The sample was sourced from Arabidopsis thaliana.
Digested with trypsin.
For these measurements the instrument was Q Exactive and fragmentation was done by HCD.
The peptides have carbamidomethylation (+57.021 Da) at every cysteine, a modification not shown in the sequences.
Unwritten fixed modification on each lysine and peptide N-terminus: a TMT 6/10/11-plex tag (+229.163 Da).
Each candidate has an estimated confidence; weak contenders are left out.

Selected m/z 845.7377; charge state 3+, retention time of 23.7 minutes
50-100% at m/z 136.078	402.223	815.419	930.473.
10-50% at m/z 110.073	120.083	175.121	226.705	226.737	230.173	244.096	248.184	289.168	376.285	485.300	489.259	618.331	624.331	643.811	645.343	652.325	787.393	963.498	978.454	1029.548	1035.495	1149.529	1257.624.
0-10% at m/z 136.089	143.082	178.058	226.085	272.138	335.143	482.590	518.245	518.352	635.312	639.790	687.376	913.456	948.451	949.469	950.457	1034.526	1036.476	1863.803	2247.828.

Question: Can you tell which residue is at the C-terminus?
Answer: Arginine, written R.

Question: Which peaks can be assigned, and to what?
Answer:
175.121: y1
289.168: y2
645.343: y5
930.473: y8
1029.548: y9
1257.624: y11
402.223: b2
489.259: b3
652.325: b4
815.419: b5
978.454: b6
1035.495: b7
1149.529: b8
272.138: y2-NH3
913.456: y8-NH3
635.312: b4-NH3
624.331: a4
787.393: a5
950.457: a6
226.085: NE-H2O internal
244.096: NE internal
335.143: YGN internal
136.078: imm. Y
230.173: intact tag

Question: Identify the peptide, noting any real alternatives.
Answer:
#1 GN[Deamidated]SYYYGNENNVDGLNELNR: near certain

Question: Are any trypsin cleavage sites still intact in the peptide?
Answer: No missed sites.

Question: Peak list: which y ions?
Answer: y1, y2, y5, y8, y9 and y11.

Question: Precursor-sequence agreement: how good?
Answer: The calculated m/z equals 845.7244; accordingly, the error equals +15.8 ppm.